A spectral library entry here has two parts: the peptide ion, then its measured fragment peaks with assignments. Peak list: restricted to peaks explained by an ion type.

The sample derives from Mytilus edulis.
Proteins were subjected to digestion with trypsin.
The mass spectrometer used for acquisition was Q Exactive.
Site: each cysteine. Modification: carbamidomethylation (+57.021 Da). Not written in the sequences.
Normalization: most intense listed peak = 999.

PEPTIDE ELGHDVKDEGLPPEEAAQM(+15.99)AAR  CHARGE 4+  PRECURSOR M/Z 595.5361
<peaks>
(175.119, 363) = y1
(215.139, 409) = a2
(246.154, 228) = y2
(300.168, 182) = y3-17
(317.192, 537) = y3
(324.154, 741) = internal PPE
(356.144, 231) = internal PEE
(400.229, 744) = y4-64
(453.197, 779) = internal PPEE
(464.227, 664) = y4
(524.232, 195) = internal PPEEA
(528.287, 959) = y5-64
(534.229, 500) = b5-18
(552.236, 264) = b5
(575.261, 194) = y5-17
(588.282, 419) = b11-18^2
(592.284, 919) = y5
(597.293, 480) = b11^2
(599.325, 999) = y6-64
(633.294, 383) = b6-18
(645.816, 228) = b12^2
(650.325, 186) = y12^2
(651.306, 534) = b6
(663.323, 714) = y6
(670.360, 480) = y7-64
(685.347, 196) = b13-18^2
(734.361, 491) = y7
(799.404, 415) = y8-64
(823.387, 234) = b15^2
(863.403, 282) = y8
(894.423, 197) = b8
(1025.498, 220) = y10-64
(1165.578, 163) = a11
(1175.558, 467) = b11-18
(1193.580, 816) = b11
</peaks>
Match confidence: 0.99

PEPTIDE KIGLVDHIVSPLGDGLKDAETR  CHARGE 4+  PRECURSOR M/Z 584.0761
<peaks>
(175.118, 317) = y1
(268.165, 78) = internal PLG
(276.165, 605) = y2
(286.139, 116) = internal LGD
(315.168, 153) = internal KDA
(343.161, 311) = internal LGDG
(360.187, 223) = y6^2
(382.227, 224) = b7^2
(383.189, 148) = internal PLGD
(428.248, 196) = internal LKDA
(445.239, 290) = y8^2
(465.244, 123) = internal LVDH
(476.244, 526) = y4
(531.263, 258) = y10^2
(587.802, 143) = y11^2
(591.271, 791) = y5
(626.387, 370) = b6
(636.333, 999) = y12^2
(679.848, 731) = y13^2
(698.034, 124) = y20^3
(698.373, 281) = y20^3 iso1
(719.364, 623) = y6
(729.381, 358) = y14^2
(735.729, 131) = y21^3
(745.425, 139) = b7-18
(746.419, 124) = b7-17
(763.443, 713) = b7
(854.447, 67) = y16^2
(889.477, 537) = y8
(1004.499, 203) = y9
(1061.519, 697) = y10
(1174.607, 221) = y11
(1271.649, 247) = y12
(1358.689, 119) = y13
</peaks>
Match confidence: 0.99